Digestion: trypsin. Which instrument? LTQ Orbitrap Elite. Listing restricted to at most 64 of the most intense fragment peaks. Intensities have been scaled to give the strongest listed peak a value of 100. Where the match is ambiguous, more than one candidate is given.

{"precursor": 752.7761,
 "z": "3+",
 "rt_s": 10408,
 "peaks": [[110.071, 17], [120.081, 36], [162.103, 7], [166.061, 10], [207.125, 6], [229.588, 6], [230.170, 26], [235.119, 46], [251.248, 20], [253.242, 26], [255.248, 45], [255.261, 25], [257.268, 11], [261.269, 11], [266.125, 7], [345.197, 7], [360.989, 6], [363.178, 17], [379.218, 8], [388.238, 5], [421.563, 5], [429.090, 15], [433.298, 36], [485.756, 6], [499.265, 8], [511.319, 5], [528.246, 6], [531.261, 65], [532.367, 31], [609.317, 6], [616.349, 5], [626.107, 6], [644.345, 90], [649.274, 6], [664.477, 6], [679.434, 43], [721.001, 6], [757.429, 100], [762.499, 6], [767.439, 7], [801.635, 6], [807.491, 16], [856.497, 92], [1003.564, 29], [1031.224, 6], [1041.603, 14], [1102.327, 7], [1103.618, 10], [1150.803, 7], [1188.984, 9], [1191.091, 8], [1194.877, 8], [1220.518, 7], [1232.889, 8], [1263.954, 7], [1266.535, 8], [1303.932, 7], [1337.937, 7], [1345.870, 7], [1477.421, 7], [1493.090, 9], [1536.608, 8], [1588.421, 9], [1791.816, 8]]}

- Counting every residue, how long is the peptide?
  The peptide has 16 residues.

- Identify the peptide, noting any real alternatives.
  [TMT6plex]-DADILVFVIPHQFVGK[TMT6plex]
Confidence: 99%

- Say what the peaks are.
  {"y2": 433.298, "y3": 532.367, "y4": 679.434, "y5": 807.491, "y7": 1041.603, "b1": 345.197, "b3": 531.261, "b4": 644.345, "b5": 757.429, "b6": 856.497, "b7": 1003.564, "a2": 388.238, "a4": 616.349, "int(PH-CO)": 207.125, "int(PH)": 235.119, "int(HQ)": 266.125, "int(PHQ)": 363.178, "int(PHQFV)": 609.317, "Imm-H": 110.071, "Imm-F": 120.081, "cleaved tag": 230.170}

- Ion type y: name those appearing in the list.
  y2, y3, y4, y5 and y7.